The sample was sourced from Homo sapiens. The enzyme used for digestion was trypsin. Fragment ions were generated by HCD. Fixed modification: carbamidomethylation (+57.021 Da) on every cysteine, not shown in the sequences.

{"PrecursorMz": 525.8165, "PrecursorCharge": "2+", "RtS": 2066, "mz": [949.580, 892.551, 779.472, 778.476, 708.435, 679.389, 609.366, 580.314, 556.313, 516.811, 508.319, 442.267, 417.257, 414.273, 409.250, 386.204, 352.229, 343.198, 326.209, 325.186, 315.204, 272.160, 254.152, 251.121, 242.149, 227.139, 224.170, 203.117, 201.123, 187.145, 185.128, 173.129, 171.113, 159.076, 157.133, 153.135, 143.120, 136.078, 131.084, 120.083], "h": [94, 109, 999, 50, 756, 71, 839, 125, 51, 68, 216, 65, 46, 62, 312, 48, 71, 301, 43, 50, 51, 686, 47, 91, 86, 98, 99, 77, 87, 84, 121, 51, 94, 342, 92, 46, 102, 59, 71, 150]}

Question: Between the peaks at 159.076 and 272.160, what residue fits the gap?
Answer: Observed difference: 113.084. Matching residue: leucine or isoleucine (L/I). Residue mass: 113.084.

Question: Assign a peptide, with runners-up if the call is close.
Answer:
1. TGLAVTVGQAK(+6)	confident

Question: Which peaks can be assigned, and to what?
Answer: 131.084 (a2), 143.120 (int. GL-CO), 153.135 (y1), 157.133 (int. LA-CO), 159.076 (b2), 171.113 (int. GL), 173.129 (int. VT-CO), 185.128 (int. LA), 201.123 (int. VT), 224.170 (y2), 242.149 (int. GLA), 254.152 (b3-H2O), 272.160 (b3), 315.204 (a4), 325.186 (b4-H2O), 343.198 (b4), 352.229 (y3), 386.204 (int. TVGQ), 409.250 (y4), 414.273 (a5), 442.267 (b5), 508.319 (y5), 516.811 (p-H2O++), 609.366 (y6), 708.435 (y7), 779.472 (y8), 892.551 (y9), 949.580 (y10)

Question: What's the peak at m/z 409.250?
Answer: m/z: 409.250 | Ion: y4 | Description: the last 4 residues (GQAK), charge 1+

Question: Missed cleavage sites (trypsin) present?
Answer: No missed cleavages.

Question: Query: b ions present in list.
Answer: b2, b3, b4 and b5.